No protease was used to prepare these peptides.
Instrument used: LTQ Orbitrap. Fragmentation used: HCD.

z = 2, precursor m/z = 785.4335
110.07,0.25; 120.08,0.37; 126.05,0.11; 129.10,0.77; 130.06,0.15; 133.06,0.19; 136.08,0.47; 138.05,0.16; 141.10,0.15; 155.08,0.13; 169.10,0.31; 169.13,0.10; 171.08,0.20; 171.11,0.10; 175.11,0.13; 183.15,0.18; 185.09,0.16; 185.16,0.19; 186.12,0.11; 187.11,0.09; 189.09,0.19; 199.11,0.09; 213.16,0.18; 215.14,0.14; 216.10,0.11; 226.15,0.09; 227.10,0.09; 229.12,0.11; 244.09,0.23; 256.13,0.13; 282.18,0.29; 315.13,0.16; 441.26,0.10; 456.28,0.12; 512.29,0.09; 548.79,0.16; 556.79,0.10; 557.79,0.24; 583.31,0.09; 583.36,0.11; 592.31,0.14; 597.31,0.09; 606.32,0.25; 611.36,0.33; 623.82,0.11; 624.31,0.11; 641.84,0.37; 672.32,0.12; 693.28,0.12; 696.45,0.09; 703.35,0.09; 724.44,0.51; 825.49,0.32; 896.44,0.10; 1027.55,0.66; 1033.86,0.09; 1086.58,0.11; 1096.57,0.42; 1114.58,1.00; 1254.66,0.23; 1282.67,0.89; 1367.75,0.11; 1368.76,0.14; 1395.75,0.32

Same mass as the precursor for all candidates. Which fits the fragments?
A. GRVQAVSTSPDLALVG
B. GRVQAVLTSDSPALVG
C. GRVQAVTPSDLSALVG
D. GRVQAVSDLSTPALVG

Candidate B.

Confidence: secure, 99%
Ions assigned:
- 141.10: internal-PA-CO
- 169.10: internal-PA
- 171.08: internal-TS-H2O
- 171.11: internal-AV
- 175.11: y2
- 185.09: internal-SP
- 185.16: internal-VL-CO
- 189.09: internal-TS
- 213.16: internal-VL
- 215.14: internal-LT
- 256.13: internal-SPA
- 282.18: internal-PAL
- 441.26: b4
- 456.28: y5
- 512.29: b5
- 548.79: b11-H2O(2+)
- 557.79: b11(2+)
- 583.36: a6
- 597.31: b12-H2O(2+)
- 606.32: b12(2+)
- 611.36: b6
- 641.84: b13(2+)
- 696.45: a7
- 724.44: b7
- 825.49: b8
- 1027.55: b10
- 1086.58: a11
- 1096.57: b11-H2O
- 1114.58: b11
- 1282.67: b13
- 1367.75: a14
- 1368.76: a14 isotope
- 1395.75: b14